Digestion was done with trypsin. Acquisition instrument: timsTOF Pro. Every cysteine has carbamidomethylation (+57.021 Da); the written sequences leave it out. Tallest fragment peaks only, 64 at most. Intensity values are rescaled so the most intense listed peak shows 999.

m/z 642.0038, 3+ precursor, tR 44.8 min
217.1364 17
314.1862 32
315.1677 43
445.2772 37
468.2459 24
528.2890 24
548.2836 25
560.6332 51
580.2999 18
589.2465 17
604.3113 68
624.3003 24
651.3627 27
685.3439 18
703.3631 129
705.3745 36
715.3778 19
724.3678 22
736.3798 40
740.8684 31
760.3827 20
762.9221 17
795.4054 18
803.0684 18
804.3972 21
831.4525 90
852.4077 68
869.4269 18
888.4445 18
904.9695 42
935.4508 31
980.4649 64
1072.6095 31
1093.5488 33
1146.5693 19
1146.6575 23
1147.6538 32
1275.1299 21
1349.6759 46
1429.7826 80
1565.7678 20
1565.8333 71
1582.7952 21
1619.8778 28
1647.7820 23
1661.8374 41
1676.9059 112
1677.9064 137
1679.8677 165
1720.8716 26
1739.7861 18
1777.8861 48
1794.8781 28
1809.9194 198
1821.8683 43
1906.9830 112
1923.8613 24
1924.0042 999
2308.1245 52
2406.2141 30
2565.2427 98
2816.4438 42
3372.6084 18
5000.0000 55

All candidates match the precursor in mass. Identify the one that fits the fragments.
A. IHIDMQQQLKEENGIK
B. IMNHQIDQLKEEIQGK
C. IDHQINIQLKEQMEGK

B
b and y ions matched to peaks: 2 for A, 12 for B and 2 for C.

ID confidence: high
Assignments:
- a2, 217.1364
- y3-NH3, 315.1677
- y4, 445.2772
- y9-NH3^2, 528.2890
- y14^3, 560.6332
- y15^3, 604.3113
- b5, 624.3003
- y6-H2O, 685.3439
- y6, 703.3631
- y7, 831.4525
- b7, 852.4077
- b8, 980.4649
- y9, 1072.6095
- b9, 1093.5488
- y13, 1565.8333
- y14, 1679.8677
- b14, 1720.8716
- b15, 1777.8861
- p, 1924.0042